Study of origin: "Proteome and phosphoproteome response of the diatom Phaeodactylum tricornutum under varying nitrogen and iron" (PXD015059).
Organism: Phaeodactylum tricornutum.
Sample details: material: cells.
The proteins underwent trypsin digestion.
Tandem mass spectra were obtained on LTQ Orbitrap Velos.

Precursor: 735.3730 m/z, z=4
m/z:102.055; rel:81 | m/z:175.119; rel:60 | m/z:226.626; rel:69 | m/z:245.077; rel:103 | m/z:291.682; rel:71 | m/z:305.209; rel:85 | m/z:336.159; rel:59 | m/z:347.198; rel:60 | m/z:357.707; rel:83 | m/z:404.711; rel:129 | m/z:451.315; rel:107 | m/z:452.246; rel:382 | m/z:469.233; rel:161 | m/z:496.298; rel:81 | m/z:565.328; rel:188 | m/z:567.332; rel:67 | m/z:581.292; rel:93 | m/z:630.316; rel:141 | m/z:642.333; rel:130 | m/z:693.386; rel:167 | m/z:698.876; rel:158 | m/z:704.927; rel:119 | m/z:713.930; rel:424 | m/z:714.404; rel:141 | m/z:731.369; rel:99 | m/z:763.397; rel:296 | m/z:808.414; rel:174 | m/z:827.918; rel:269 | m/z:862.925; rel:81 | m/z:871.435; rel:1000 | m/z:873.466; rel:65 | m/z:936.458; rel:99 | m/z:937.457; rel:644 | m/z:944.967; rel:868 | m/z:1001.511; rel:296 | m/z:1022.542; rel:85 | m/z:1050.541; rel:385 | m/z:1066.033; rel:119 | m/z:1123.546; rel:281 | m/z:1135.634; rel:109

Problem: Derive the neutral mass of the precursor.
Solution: 2937.463 Da, where the mass equals 4 times (m/z − 1.00728).

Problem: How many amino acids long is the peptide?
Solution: 22 amino acid residues.

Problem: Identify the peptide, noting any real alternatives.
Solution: {"(+304.21)-M(+15.99)LQDELFSEELSRNPDFAHLAR": 0.99}

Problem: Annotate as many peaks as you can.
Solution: y15++ (871.435) | y16++ (944.967) | b5 (937.457) | b6 (1050.541) | b1 (452.246) | y17++ (1001.511) | y13++ (763.397) | y19++ (1123.546) | y14++ (827.918) | b2 (565.328) | b4 (808.414) | b3 (693.386) | y12++ (698.876) | y6 (714.404) | y16+++ (630.316) | y11++ (642.333) | y18++ (1066.033) | int. DE (245.077) | y16-NH3++ (936.458) | y15+++ (581.292) | a6 (1022.542) | y6++ (357.707) | y4 (496.298) | imm E (102.055) | y15-NH3++ (862.925) | y5 (567.332) | b5-CH4SO (873.466) | y1 (175.119)